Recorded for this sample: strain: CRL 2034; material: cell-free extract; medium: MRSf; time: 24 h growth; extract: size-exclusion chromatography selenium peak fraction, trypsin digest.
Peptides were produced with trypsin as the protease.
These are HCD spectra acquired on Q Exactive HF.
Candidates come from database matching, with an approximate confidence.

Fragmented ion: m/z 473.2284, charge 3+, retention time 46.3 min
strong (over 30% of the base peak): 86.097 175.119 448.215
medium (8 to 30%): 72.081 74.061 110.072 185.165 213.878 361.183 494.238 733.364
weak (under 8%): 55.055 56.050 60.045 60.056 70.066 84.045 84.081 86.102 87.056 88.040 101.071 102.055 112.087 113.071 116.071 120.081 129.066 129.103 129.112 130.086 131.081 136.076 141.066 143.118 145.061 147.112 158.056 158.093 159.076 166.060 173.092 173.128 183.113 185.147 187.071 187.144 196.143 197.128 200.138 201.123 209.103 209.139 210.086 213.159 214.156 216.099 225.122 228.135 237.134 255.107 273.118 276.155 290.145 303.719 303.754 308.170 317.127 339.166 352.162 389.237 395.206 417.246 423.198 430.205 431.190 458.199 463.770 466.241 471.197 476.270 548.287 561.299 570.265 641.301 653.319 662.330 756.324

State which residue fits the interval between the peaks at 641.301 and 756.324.
The observed gap, 115.023, agrees with the residue mass of aspartate (D), 115.027.

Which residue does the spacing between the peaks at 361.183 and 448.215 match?
The interval measures 87.032 and matches serine (S), residue mass 87.032.

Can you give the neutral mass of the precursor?
1416.663 Da, where the mass equals 3 times (m/z − 1.00728).

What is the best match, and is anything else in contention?
1) ADVHAFDTLSADR (prob. 0.99)

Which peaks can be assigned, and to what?
175.119 y1; 290.145 y2; 361.183 y3; 448.215 y4; 561.299 y5; 187.071 b2; 423.198 b4; 494.238 b5; 641.301 b6; 756.324 b7; 158.093 y1-NH3; 273.118 y2-NH3; 430.205 y4-H2O; 431.190 y4-NH3; 216.099 y4-NH3++; 159.076 a2; 395.206 a4; 466.241 a5; 173.128 int LS-CO; 183.113 int LS-H2O; 201.123 int LS; 209.103 int HA; 209.139 int VH-CO; 237.134 int VH; 308.170 int VHA; 352.162 int DVH; 471.197 int HAFD; 60.045 Imm-S; 72.081 Imm-V; 74.061 Imm-T; 86.097 Imm-L/I; 88.040 Imm-D; 110.072 Imm-H; 112.087 Imm-R-NH3; 120.081 Imm-F; 129.112 Imm-R
Further peaks fit a co-eluting peptide: LVANMIER (2+), giving 213.159 b2; 417.246 y3; 548.287 y4; 662.330 y5; 733.364 y6